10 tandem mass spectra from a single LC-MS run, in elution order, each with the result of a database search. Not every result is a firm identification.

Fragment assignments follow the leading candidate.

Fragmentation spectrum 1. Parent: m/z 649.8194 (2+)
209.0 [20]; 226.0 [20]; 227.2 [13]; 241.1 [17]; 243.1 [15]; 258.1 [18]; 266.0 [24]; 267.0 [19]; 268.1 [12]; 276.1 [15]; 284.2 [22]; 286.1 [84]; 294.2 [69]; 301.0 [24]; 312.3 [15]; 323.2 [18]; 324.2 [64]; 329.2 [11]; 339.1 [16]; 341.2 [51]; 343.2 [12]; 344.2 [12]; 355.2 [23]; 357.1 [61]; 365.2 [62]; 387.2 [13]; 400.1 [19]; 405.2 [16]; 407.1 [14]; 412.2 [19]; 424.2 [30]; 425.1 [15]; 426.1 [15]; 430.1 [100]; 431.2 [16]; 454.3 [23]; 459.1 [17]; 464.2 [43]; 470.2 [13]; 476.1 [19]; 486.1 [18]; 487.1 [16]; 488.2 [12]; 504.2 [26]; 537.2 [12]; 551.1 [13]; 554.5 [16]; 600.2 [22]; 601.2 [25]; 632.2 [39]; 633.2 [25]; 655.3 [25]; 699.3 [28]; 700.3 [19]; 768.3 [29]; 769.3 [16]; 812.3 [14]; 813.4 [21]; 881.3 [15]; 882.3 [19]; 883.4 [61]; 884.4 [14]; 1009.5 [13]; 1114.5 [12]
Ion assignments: 301.0 -> b3; 412.2 -> y3; 459.1 -> a4; 487.1 -> b4; 600.2 -> y5 or b5; 699.3 -> y6; 812.3 -> y7
Best candidate: NADWIVGMHQK
Estimated confidence: 90%
Runners-up: none
Matched intensity: 9%

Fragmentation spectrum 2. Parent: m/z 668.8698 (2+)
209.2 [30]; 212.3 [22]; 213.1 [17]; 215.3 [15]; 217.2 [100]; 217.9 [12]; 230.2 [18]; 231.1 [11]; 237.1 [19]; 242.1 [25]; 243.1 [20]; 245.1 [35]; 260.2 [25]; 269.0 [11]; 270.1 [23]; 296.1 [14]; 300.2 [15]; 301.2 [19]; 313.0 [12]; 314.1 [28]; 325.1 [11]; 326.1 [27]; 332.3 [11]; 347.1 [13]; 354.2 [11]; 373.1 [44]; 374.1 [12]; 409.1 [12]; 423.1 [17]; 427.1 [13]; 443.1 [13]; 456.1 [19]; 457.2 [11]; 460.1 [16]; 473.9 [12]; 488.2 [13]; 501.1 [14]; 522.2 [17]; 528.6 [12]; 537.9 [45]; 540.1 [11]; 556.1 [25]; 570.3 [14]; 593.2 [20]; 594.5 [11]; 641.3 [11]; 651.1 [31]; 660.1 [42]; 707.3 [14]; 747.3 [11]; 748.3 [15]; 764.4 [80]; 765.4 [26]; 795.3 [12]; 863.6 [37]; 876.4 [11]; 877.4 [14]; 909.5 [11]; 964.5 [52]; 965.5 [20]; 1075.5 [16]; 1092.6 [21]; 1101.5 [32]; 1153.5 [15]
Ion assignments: 217.2 -> a2; 242.1 -> y2-18; 245.1 -> b2; 260.2 -> y2; 354.2 -> y6^2; 373.1 -> b3 or y3; 456.1 -> b4-18; 537.9 -> y10-18^2; 593.2 -> y5; 660.1 -> precursor-18^2; 707.3 -> y6; 764.4 -> y7; 765.4 -> y7+i; 863.6 -> y8; 964.5 -> y9 or b9; 1075.5 -> y10-17; 1092.6 -> y10
Best candidate: MLQTVGNGYLLK
Estimated confidence: 99%
Runners-up: none
Matched intensity: 45%

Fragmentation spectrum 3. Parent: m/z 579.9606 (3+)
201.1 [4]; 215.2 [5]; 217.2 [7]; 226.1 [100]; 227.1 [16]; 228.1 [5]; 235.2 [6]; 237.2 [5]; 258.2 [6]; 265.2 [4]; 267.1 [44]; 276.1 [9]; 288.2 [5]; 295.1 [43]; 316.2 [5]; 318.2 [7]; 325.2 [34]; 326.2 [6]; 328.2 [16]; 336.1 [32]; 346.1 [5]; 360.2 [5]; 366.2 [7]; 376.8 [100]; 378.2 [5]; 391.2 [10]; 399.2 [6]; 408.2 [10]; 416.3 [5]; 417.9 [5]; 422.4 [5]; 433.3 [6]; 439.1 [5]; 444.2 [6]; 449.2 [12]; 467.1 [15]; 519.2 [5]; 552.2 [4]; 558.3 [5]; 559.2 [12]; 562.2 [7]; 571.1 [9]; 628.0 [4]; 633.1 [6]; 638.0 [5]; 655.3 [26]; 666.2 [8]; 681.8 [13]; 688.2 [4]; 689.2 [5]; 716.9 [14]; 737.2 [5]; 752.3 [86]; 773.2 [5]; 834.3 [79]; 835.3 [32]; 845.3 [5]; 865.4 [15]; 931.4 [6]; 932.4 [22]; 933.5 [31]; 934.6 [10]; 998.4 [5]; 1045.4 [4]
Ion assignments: 276.1 -> b6^2; 288.2 -> b3-18; 416.3 -> y3; 638.0 -> y11^2; 666.2 -> b7; 681.8 -> y12^2; 716.9 -> y13^2
Best candidate: GTFASSDEDIEAVLKR
Estimated confidence: 90%
Runners-up: none
Matched intensity: 6%

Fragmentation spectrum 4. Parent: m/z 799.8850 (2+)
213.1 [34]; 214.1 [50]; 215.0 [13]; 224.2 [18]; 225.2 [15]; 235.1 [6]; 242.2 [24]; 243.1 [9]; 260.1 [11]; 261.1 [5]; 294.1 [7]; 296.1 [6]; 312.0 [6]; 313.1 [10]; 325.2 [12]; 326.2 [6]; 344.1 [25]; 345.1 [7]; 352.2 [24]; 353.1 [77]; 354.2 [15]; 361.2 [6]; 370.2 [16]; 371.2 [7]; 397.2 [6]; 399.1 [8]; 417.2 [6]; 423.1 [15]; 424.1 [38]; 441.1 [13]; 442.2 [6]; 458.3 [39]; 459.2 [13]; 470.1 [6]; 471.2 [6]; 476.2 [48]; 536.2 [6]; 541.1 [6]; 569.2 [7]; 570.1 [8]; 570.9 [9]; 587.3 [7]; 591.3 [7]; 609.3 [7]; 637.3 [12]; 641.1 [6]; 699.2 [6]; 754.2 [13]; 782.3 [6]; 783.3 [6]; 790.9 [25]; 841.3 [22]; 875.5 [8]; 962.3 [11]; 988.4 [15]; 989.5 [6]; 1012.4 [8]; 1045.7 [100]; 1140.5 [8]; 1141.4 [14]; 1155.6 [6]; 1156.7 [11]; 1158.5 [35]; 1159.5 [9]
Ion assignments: 214.1 -> a2; 224.2 -> b2-18; 242.2 -> b2; 352.2 -> b3-18; 353.1 -> b3-17; 354.2 -> b3-17+i; 370.2 -> b3; 423.1 -> b4-18; 424.1 -> b4-17; 441.1 -> b4; 476.2 -> y3; 536.2 -> b5-18; 570.9 -> y9-18^2; 591.3 -> y4; 754.2 -> y5; 790.9 -> precursor-18^2; 841.3 -> y6; 988.4 -> y7; 989.5 -> y7+i; 1045.7 -> y8; 1140.5 -> y9-18; 1141.4 -> y9-17; 1158.5 -> y9; 1159.5 -> y9+i
Best candidate: QIQALGFSYDWDR
Estimated confidence: 99%
Runners-up: none
Matched intensity: 61%

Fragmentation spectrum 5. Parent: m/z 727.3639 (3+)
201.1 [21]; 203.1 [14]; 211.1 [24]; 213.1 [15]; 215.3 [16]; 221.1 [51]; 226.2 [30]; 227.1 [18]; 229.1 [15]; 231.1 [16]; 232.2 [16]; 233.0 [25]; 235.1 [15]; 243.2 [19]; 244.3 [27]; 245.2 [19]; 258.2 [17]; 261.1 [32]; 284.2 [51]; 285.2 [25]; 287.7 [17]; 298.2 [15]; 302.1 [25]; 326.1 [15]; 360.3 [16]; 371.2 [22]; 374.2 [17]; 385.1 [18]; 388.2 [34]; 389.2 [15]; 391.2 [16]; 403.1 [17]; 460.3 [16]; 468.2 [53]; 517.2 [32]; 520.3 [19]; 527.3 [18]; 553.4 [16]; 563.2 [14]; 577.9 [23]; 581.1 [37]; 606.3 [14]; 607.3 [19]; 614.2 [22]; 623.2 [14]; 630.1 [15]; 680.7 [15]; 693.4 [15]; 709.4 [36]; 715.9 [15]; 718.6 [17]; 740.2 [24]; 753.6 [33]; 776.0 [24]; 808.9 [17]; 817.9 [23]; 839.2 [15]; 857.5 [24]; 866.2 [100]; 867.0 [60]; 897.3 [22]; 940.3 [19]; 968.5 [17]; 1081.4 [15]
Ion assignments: 221.1 -> a2; 231.1 -> b2-18; 243.2 -> y2-17; 261.1 -> y4^2; 520.3 -> y4; 607.3 -> y12^2; 680.7 -> y13^2; 866.2 -> y17^2; 968.5 -> b9
Best candidate: TFSNQADGFAHGEGAGILFLK
Estimated confidence: 75%
Runners-up: none

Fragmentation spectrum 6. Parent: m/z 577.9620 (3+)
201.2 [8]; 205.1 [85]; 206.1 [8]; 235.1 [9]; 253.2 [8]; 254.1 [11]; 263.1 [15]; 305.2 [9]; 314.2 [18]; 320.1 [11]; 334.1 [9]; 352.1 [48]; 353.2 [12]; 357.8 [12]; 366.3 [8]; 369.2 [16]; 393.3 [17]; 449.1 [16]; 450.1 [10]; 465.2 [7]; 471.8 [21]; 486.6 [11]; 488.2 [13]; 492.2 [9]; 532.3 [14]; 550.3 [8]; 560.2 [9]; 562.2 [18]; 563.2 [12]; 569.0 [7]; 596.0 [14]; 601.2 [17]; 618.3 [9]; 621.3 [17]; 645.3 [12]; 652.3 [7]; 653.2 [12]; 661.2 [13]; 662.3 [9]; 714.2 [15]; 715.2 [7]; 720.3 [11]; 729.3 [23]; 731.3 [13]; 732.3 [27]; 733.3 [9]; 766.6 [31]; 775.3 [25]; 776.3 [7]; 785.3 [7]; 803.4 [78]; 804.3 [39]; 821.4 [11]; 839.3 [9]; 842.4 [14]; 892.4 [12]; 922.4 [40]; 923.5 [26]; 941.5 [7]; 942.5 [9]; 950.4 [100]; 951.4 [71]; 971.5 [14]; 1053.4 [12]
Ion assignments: 201.2 -> b2; 314.2 -> b3; 596.0 -> y9^2; 652.3 -> y10^2; 653.2 -> y4; 766.6 -> y12^2; 821.4 -> y6-18; 839.3 -> y6; 1053.4 -> y8
Best candidate: SILDIHDVSVWYER
Estimated confidence: 90%
Runners-up: none
Matched intensity: 10%

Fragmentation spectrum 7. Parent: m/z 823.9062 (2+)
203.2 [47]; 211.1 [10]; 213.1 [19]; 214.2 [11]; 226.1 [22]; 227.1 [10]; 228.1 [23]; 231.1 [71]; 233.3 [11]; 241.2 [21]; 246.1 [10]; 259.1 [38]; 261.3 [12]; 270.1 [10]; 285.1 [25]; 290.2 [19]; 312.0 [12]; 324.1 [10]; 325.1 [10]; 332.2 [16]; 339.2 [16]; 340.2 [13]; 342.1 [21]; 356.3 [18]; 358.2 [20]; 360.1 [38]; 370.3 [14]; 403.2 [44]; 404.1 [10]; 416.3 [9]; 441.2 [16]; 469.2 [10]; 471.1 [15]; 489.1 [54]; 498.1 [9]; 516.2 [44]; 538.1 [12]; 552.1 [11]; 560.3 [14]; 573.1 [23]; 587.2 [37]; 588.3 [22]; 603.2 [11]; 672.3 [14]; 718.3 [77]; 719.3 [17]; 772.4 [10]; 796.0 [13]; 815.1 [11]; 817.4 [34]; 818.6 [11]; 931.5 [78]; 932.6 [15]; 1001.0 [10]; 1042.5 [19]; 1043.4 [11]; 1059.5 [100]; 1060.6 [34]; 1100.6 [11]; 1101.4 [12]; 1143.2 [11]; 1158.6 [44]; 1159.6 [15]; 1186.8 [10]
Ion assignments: 203.2 -> a2; 213.1 -> b2-18; 231.1 -> b2; 290.2 -> y2; 332.2 -> a3; 342.1 -> b3-18; 360.1 -> b3; 403.2 -> y3; 404.1 -> y3+i; 471.1 -> b4-18; 489.1 -> b4; 516.2 -> y4; 587.2 -> y5; 718.3 -> y6; 719.3 -> y6+i; 815.1 -> precursor-18^2; 817.4 -> y7; 931.5 -> y8; 932.6 -> y8+i; 1042.5 -> b9-18 or y9-17; 1059.5 -> y9; 1060.6 -> y9+i; 1158.6 -> y10; 1159.6 -> y10+i
Best candidate: TEEEVQNVMAILDR
Estimated confidence: 99%
Runners-up: none
Matched intensity: 61%

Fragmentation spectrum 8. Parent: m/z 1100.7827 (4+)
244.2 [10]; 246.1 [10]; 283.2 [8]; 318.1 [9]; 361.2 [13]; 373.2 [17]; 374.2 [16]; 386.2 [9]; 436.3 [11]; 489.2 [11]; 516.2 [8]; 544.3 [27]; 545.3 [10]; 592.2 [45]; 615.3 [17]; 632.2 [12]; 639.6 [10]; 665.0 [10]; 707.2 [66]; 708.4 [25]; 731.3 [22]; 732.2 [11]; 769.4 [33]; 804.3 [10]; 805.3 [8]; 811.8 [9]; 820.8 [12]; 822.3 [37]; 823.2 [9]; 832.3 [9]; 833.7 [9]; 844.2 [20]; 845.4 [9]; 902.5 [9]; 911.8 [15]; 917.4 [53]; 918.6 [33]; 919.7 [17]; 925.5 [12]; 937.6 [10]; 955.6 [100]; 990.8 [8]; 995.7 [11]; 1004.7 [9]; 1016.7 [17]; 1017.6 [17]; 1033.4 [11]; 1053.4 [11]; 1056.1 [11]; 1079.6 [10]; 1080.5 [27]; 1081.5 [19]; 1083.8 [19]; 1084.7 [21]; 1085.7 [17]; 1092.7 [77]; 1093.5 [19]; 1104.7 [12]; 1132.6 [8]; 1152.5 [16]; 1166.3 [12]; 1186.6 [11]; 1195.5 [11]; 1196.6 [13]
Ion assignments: 244.2 -> y4^2; 246.1 -> y2; 361.2 -> b4; 374.2 -> y3; 489.2 -> b5; 544.3 -> y5; 545.3 -> y5+i; 707.2 -> y6; 708.4 -> y6+i; 917.4 -> y8; 918.6 -> y8+i; 1080.5 -> y9; 1081.5 -> y9+i; 1084.7 -> b20^2; 1166.3 -> b21^2; 1195.5 -> y10
Best candidate: TSGDKPPLFC(+57.02)VHPAGGLSWC(+57.02)YAGLM(+15.99)TNIGTDYPIYGLQAR
Estimated confidence: 90%
Runners-up: none
Matched intensity: 31%

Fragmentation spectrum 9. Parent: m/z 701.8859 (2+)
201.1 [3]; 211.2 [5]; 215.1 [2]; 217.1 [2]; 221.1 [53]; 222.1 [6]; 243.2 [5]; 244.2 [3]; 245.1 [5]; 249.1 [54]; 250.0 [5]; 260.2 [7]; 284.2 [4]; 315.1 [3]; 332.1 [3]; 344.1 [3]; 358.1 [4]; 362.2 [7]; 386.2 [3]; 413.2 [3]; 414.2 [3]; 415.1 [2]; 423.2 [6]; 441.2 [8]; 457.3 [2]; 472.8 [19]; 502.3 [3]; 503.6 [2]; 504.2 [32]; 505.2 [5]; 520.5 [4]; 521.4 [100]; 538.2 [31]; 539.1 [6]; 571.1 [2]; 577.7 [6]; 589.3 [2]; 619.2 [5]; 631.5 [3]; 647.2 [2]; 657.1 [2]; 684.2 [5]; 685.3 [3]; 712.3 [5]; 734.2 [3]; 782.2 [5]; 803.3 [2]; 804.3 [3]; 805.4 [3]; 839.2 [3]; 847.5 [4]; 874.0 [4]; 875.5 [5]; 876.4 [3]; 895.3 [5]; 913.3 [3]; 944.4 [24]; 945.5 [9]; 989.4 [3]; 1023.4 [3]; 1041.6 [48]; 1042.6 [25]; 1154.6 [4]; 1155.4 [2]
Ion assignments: 221.1 -> a2; 243.2 -> y2-17; 249.1 -> b2; 260.2 -> y2; 344.1 -> b3-18; 362.2 -> b3; 441.2 -> b4-18; 472.8 -> y8^2; 504.2 -> y4; 505.2 -> y4+i; 521.4 -> y9^2; 538.2 -> b5-18; 539.1 -> b5-18+i; 619.2 -> y5; 847.5 -> y7; 944.4 -> y8; 945.5 -> y8+i; 1023.4 -> y9-18; 1041.6 -> y9; 1042.6 -> y9+i; 1154.6 -> y10; 1155.4 -> y10+i
Best candidate: TFLPPLDDPFLK
Estimated confidence: 99%
Runners-up: none
Matched intensity: 75%

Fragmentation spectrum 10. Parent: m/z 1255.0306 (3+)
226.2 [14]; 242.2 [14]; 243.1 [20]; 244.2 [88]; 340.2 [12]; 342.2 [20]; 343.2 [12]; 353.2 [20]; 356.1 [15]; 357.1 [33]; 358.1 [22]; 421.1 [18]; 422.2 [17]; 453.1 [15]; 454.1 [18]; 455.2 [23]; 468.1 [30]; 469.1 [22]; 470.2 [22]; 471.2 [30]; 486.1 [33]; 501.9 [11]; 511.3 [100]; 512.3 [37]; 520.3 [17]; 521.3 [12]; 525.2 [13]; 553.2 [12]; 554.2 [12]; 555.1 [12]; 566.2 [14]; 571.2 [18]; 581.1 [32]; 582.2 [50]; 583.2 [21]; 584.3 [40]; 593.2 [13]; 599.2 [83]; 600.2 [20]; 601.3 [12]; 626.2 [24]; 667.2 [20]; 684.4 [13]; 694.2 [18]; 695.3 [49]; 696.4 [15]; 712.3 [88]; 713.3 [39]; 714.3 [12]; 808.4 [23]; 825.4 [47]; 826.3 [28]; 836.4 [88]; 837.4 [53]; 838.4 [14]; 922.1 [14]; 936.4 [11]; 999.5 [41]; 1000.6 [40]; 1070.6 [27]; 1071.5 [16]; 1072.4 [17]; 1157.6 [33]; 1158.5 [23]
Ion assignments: 243.1 -> b2; 244.2 -> y2; 353.2 -> b3-18; 357.1 -> y3; 454.1 -> y4; 468.1 -> b4-18; 486.1 -> b4; 511.3 -> y5; 512.3 -> y5+i; 571.2 -> a5; 582.2 -> b5-17; 583.2 -> b5-17+i; 599.2 -> b5; 600.2 -> b5+i; 626.2 -> y6; 694.2 -> b6-18; 695.3 -> b6-17; 696.4 -> b6-17+i; 712.3 -> b6; 713.3 -> b6+i; 808.4 -> b7-17; 825.4 -> b7; 826.3 -> b7+i; 836.4 -> y8; 837.4 -> y8+i; 999.5 -> y9; 1070.6 -> y10; 1071.5 -> y10+i; 1157.6 -> y11; 1158.5 -> y11+i
Best candidate: ELQDLIIPSVGLQILQNYLGGIDLSAYPLDGPLPK
Estimated confidence: 90%
Runners-up: none
Matched intensity: 66%

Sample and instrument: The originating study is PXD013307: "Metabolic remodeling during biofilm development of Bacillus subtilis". Sample species: Bacillus subtilis subsp. subtilis NCIB 3610 = ATCC 6051 = DSM 10. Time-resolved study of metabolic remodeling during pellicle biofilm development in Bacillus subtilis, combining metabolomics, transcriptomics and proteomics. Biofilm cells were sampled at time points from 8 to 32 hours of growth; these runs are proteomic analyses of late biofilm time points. Protease used: trypsin. Fragmentation type: HCD. Expect fragment mass errors of up to 0.5 m/z.